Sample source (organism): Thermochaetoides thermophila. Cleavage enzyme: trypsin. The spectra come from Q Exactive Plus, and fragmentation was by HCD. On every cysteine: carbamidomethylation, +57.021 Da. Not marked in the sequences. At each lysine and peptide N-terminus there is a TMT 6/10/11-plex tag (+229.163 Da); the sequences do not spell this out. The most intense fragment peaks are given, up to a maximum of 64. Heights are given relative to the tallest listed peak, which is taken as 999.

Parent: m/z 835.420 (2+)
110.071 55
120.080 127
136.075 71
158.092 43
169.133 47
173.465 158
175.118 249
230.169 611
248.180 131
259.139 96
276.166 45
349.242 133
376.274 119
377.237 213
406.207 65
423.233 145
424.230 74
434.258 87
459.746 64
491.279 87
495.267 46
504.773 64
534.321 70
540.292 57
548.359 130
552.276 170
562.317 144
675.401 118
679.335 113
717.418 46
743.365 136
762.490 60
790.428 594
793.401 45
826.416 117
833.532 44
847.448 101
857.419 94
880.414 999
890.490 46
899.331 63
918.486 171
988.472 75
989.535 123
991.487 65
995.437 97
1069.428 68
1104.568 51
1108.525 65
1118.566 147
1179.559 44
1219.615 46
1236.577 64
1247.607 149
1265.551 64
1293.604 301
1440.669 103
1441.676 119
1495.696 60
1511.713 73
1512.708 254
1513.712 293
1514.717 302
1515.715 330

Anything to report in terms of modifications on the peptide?
No reportable modification.

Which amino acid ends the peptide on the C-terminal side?
It is arginine (R).

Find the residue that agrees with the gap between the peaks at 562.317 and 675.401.
The interval measures 113.084 and matches leucine or isoleucine (L/I), residue mass 113.084.

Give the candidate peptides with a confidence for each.
FGGALDGAAEEFTR
P(correct): 0.99

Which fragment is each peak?
y8 at 880.41 | cleaved tag at 230.17 | b6 at 790.43 | y13 at 1293.60 | y1 at 175.12 | b1 at 377.24 | b8 at 918.49 | y4 at 552.28 | b11 at 1247.61 | b10 at 1118.57 | y3 at 423.23 | b4 at 562.32 | a1 at 349.24 | F immonium at 120.08 | b5 at 675.40 | precursor-H2O(2+) at 826.42 | b7 at 847.45 | y9 at 995.44 | y2-NH3 at 259.14 | b2 at 434.26 | b3 at 491.28 | a4 at 534.32 | y3-NH3 at 406.21 | y10 at 1108.53 | y12 at 1236.58 | a11 at 1219.62 | a8 at 890.49 | y2 at 276.17 | y11 at 1179.56 | y1-NH3 at 158.09

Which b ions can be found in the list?
b1, b2, b3, b4, b5, b6, b7, b8, b10 and b11.

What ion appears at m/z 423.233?
The ion at m/z 423.233 is y3, corresponding to the last 3 residues (FTR), charge 1+.